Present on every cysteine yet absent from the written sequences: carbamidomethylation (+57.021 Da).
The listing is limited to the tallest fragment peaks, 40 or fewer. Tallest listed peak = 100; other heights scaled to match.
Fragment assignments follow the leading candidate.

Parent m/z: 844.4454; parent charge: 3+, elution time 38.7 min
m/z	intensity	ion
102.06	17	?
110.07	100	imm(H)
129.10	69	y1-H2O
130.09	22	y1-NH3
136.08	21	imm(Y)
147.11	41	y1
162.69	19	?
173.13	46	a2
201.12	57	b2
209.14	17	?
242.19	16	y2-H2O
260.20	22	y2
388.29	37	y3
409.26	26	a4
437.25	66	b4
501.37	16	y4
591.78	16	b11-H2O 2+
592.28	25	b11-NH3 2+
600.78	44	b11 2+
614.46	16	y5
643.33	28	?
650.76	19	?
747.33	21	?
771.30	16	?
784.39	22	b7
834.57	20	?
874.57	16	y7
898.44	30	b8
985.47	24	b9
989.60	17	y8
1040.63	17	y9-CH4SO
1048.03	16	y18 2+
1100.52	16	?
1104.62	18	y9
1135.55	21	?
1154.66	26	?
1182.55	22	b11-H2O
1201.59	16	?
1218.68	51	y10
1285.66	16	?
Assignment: SIVHPSYNSNTLNN(+0.98)DIM(+15.99)LIKLK
Probability: 0.95
Alternative assignments: SIVHPSYNSNTLN(+0.98)NDIM(+15.99)LIKLK (0.05)
Calculated monoisotopic mass: 2530.3101 Da | Mass error: +1.7 ppm | Intensity explained: 78% | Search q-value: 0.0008 | From protein: Serine protease 1 (PRSS1, P00760) | Location: 93-114 | Observed mass: 2530.314 Da | Order taken from the database: S1-I2, V3-H4, P5-Y7, N10-T11, I16-M17

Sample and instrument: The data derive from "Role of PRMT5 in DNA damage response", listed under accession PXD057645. Sample species: Homo sapiens. Cleaved with trypsin. Spectra were acquired by HCD fragmentation; the instrument was Orbitrap Exploris 240.